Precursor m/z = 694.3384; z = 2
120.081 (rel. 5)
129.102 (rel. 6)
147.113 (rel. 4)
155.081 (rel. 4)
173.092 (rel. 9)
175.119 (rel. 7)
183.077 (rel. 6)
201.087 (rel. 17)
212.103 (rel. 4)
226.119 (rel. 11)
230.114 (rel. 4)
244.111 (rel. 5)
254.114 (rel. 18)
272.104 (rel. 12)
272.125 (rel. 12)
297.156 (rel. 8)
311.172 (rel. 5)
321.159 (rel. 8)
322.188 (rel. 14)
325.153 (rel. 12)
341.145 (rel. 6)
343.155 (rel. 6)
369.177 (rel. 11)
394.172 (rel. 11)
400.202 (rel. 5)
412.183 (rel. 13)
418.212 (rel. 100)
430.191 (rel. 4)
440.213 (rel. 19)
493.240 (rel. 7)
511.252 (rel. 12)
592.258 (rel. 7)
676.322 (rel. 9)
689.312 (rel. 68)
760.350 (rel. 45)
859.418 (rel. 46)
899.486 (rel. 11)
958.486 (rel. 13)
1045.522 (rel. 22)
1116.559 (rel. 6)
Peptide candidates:
1. EAAASVVAPM[Carbamidomethyl]PC[Carbamidomethyl]K (confidence 0.75)
Measured neutral mass: 1386.662 Da
Assignments: [(129.10, "y1-H2O"), (147.11, "y1"), (173.09, "a2"), (183.08, "b2-H2O"), (201.09, "b2"), (212.10, "int AAS-H2O"), (230.11, "int AAS"), (254.11, "b3-H2O"), (272.13, "b3"), (325.15, "b4-H2O"), (412.18, "b5-H2O"), (430.19, "b5"), (511.25, "b6-H2O"), (592.26, "y4"), (689.31, "y5"), (760.35, "y6"), (859.42, "y7"), (958.49, "y8"), (1045.52, "y9"), (1116.56, "y10")]

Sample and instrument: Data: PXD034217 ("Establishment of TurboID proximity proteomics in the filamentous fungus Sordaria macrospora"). The sample derives from Sordaria macrospora. Conditions of this sample: material: mycelium; medium: Sordaria Westergaard's medium with 50 nM biotin and 40 mg/L arginine; time: 4 days growth; treatment: biotin boost 10 µM, 30 min; extract: biotin affinity purification (Strep-Tactin). Protease: trypsin. Acquired on Q Exactive HF. The software merged each recognised isotope cluster into one peak at charge 1.